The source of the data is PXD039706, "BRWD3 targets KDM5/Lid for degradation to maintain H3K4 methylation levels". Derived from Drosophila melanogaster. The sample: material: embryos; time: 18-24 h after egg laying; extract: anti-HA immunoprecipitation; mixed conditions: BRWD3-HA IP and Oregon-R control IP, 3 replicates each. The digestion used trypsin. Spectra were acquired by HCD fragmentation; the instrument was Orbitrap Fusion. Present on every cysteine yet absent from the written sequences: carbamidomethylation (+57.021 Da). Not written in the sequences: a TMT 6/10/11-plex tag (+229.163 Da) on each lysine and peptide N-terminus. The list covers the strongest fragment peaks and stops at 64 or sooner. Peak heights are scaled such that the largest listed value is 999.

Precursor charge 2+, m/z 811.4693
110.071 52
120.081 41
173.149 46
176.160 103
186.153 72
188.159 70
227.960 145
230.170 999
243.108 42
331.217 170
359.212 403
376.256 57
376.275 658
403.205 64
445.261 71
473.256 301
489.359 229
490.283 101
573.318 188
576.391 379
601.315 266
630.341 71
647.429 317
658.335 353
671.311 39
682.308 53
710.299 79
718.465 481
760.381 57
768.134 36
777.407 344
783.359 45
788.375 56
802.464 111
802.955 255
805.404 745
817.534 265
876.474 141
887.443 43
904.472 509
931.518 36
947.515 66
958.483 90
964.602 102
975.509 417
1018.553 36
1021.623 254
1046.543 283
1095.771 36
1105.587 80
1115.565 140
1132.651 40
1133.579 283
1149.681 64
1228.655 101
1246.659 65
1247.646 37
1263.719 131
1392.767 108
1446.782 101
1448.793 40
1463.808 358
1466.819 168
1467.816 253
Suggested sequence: ENQGFVAASIK (secure, 99%)
Modifications: only the fixed ones | Elemental formula: C67[13C]8H122N16[15N]2O21 | Monoisotopic mass: 1620.9241 Da | Precursor mass error: -0.0 ppm | Cleavages seen: 10 of 10
Peak labels:
376.28: y1
489.36: y2
576.39: y3
647.43: y4
718.47: y5
817.53: y6
964.60: y7
1021.62: y8
1149.68: y9
1263.72: y10
359.21: b1
473.26: b2
601.32: b3
658.34: b4
805.40: b5
904.47: b6
975.51: b7
1046.54: b8
1133.58: b9
1246.66: b10
1132.65: y9-NH3
788.38: b5-NH3
887.44: b6-NH3
958.48: b7-NH3
1115.57: b9-H2O
1228.66: b10-H2O
331.22: a1
445.26: a2
573.32: a3
630.34: a4
777.41: a5
876.47: a6
947.52: a7
1018.55: a8
1105.59: a9
802.46: prec-H2O 2+
802.96: prec-NH3 2+
243.11: int(NQ)
120.08: imm. F
230.17: intact tag